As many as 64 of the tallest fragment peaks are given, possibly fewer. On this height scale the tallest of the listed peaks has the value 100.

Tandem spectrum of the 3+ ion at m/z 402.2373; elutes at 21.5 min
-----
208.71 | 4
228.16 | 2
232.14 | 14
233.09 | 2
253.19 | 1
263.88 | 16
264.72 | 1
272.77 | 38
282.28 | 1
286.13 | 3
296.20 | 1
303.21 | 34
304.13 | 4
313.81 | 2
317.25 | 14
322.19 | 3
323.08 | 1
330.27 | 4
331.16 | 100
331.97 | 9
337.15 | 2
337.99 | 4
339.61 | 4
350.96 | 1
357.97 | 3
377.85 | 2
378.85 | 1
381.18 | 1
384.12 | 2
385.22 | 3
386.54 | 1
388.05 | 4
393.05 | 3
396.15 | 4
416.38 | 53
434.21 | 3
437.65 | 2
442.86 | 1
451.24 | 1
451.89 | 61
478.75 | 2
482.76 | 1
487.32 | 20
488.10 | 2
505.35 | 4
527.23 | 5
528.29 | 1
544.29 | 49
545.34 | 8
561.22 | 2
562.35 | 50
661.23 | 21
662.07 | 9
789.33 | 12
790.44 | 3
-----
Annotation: 208.71 [y(4)++] | 232.14 [y(2)] | 272.77 [y(5)++] | 286.13 [y(3)-NH3] | 303.21 [y(3)] | 331.16 [b(4)++] | 416.38 [y(4)] | 434.21 [b(1)] | 451.89 [b(6)++] | 487.32 [b(2)-H2O or b(7)++] | 505.35 [b(2)] | 544.29 [y(5)] | 545.34 [y(5) iso1] | 562.35 [b(3)] | 789.33 [b(5)] | 790.44 [b(5) iso1]
Possible identities:
- (+304.21)-EAGVQIAGR, probability 99%
Formula: C45[13C]7H90N14[15N]2O16; Matched intensity: 76%; Bond coverage: 7 of 8; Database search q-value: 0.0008; Protein: C-1-tetrahydrofolate synthase, cytoplasmic (Mthfd1, Q922D8); Position in protein: 158-166; Observed mass: 1203.690 Da; Stretches of unproven order: G8-R9

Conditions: The sample comes from Mus musculus. Sample details: material: liver; mixed channels: liver from 8 mouse strains (129S1/SvImJ, A/J, C57BL/6J, CAST/EiJ, NOD/ShiLtJ, NZO/HlLtJ, PWK/PhJ, WSB/EiJ). The sample was digested using trypsin. Setup: Orbitrap Eclipse, CID. Low-resolution MS/MS; allow 0.5 m/z on fragment masses.